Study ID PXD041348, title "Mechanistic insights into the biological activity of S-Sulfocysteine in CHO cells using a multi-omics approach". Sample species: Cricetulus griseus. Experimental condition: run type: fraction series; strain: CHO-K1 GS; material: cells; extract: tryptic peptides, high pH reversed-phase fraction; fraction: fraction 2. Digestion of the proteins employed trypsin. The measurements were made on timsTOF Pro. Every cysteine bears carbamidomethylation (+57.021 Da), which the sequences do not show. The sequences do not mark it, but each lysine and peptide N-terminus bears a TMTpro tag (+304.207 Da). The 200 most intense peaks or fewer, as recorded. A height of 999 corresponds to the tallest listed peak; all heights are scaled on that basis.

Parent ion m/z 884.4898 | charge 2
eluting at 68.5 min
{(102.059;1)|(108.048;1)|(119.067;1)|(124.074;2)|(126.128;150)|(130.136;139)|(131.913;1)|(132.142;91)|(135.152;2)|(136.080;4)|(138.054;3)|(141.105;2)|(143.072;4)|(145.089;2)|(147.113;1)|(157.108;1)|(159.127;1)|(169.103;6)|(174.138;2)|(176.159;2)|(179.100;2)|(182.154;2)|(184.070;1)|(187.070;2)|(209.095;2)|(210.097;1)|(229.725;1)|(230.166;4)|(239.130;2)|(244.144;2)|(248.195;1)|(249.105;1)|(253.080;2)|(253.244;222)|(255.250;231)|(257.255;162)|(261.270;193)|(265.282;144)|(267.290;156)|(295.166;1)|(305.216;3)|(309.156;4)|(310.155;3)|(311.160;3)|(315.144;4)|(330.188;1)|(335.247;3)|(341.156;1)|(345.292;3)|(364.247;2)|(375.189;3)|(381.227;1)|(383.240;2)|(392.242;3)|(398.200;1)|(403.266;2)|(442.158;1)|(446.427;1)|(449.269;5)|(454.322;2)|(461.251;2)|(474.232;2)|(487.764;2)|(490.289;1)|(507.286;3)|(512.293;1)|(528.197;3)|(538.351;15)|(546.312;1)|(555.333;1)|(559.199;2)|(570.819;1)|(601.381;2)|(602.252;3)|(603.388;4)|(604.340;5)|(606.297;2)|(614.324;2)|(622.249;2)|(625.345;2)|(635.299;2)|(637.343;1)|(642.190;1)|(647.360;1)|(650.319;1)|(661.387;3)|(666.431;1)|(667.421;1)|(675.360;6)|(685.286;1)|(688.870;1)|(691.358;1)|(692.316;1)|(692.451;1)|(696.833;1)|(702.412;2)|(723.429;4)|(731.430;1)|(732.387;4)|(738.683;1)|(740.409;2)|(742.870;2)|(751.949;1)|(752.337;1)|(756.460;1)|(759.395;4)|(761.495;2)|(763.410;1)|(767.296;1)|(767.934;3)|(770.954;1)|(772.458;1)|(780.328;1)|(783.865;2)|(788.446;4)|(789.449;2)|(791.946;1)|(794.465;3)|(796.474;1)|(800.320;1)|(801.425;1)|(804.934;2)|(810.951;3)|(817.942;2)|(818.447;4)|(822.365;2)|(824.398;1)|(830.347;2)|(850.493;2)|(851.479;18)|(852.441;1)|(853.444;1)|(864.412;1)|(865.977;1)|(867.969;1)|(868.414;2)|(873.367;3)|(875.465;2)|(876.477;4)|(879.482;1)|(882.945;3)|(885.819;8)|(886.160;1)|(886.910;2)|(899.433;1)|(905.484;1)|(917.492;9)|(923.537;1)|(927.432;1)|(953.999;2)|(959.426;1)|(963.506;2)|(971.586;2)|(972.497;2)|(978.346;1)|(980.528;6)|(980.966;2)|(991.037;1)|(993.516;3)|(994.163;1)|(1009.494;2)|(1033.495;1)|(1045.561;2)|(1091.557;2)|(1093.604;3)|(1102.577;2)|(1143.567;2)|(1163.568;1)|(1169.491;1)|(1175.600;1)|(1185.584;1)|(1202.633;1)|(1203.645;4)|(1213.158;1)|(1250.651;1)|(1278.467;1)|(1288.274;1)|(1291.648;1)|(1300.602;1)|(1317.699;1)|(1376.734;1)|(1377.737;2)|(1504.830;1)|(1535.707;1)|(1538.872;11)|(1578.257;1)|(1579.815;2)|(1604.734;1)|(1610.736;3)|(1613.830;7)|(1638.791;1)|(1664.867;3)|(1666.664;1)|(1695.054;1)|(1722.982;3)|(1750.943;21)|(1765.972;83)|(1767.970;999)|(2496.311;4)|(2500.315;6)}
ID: SGPELEGAGQSK
Chance of being right: 60%
Neutral mass: 1766.965 Da
Labelled peaks: 538.351 y2+, 723.429 y4+, 794.465 y5+, 851.479 y6+, 980.528 y7+, 1093.604 y8+, 1376.734 y11+, 688.870 y11++, 392.242 b1+, 449.269 b2+, 546.312 b3+, 675.360 b4+, 788.446 b5+, 917.492 b6+, 1045.561 b8+, 1102.577 b9+, 963.506 y7-NH3+, 364.247 a1+, 1767.970 p+, 305.216 cleaved tag, 126.128 tag reporter, 130.136 tag reporter, 132.142 tag reporter, 135.152 tag reporter, 789.449 b5+ M+1, 1377.737 y11+ M+1